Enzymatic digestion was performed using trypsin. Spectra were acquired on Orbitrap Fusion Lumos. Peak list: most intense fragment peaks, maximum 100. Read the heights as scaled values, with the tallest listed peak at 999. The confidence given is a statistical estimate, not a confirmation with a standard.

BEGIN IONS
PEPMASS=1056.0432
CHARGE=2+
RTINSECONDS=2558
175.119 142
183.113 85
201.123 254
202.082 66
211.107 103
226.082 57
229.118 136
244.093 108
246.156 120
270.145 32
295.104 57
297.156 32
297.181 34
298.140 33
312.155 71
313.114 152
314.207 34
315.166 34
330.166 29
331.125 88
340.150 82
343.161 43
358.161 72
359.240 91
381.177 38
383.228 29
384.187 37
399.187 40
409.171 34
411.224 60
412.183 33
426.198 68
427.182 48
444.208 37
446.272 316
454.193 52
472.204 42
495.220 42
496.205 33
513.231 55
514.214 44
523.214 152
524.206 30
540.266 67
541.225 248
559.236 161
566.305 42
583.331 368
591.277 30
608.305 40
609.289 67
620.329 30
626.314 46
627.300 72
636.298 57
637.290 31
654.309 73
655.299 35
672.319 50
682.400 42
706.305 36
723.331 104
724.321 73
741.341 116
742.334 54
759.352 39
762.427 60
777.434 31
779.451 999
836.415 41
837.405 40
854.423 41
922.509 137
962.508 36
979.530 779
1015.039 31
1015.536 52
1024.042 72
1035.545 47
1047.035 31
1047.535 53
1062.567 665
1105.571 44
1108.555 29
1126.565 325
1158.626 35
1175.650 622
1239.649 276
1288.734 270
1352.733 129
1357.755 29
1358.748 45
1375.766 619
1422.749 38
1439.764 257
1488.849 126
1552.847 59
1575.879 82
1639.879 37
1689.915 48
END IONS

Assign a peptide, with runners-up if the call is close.
EVENSLSLLMSEPVHSIAR 99%

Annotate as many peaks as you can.
y1+ = 175.12, y2+ = 246.16, y3+ = 359.24, y4+ = 446.27, y5+ = 583.33, y6+ = 682.40, y7+ = 779.45, y10+ = 1126.57, y11+ = 1239.65, y11++ = 620.33, y12+ = 1352.73, y13+ = 1439.76, y14+ = 1552.85, y15+ = 1639.88, b2+ = 229.12, b3+ = 358.16, b4+ = 472.20, b5+ = 559.24, b6+ = 672.32, b7+ = 759.35, y5-NH3+ = 566.31, y7-NH3+ = 762.43, y10-H2O+ = 1108.56, y13-NH3+ = 1422.75, b2-H2O+ = 211.11, b3-H2O+ = 340.15, b4-H2O+ = 454.19, b5-H2O+ = 541.23, b6-H2O+ = 654.31, b6-NH3+ = 655.30, b7-H2O+ = 741.34, b8-H2O+ = 854.42, a2+ = 201.12, a3+ = 330.17, a4+ = 444.21, precursor-H2O++ = 1047.04, precursor-NH3++ = 1047.54, NS internal = 202.08, EN-H2O internal = 226.08, EN internal = 244.09, NSL-H2O internal = 297.16, ENS-H2O internal = 313.11, LSL internal = 314.21, NSL internal = 315.17, ENS internal = 331.13, VEN internal = 343.16

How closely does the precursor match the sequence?
Using the theoretical m/z of 1056.0437, one obtains an error of -0.5 ppm.

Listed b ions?
b2, b3, b4, b5, b6 and b7.

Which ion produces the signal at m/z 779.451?
The identity of the m/z 779.451 peak is y7+: the last 7 residues (PVHSIAR), charge 1+.

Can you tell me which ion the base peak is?
The ion y7+ accounts for m/z 779.451: the last 7 residues (PVHSIAR), charge 1+.